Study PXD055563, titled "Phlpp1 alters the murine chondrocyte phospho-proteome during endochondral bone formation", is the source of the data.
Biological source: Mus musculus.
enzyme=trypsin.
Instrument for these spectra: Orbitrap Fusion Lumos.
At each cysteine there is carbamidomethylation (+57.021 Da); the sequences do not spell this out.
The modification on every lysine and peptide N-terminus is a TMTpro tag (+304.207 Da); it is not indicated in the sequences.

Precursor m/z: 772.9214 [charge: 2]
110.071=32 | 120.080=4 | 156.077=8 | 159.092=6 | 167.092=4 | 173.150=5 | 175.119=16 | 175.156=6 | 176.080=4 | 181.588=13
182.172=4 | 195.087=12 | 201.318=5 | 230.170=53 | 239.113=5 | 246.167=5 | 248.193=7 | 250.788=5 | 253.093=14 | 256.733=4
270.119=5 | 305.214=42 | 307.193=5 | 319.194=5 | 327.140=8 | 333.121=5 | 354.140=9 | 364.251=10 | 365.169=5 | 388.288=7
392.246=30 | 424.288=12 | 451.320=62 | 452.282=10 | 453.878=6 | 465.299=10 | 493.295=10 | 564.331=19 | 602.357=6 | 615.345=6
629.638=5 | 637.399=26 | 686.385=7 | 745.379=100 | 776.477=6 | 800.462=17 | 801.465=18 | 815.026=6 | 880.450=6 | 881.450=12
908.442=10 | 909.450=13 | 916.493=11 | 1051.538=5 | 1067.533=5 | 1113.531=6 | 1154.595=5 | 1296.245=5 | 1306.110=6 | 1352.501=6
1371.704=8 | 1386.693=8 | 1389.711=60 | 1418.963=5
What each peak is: [(110.071, "H immonium"), (159.092, "W immonium"), (305.214, "intact tag"), (354.140, "internal THD"), (364.251, "a1"), (392.246, "b1"), (451.320, "y1"), (465.299, "a2"), (493.295, "b2"), (602.357, "a3"), (637.399, "y2"), (745.379, "b4"), (800.462, "y3"), (880.450, "a5"), (908.442, "b5")]
What it could be:
1. STHDYWK: 0.90
Modified residues: only the fixed ones
Calculated monoisotopic mass: 1543.8280 Da
Precursor mass error: +0.1 ppm
Backbone bonds with an ion: 5 of 6
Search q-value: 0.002
From protein: Inorganic pyrophosphatase (Ppa1, Q9D819)
Organism: Mus musculus
Measured neutral mass: 1543.828 Da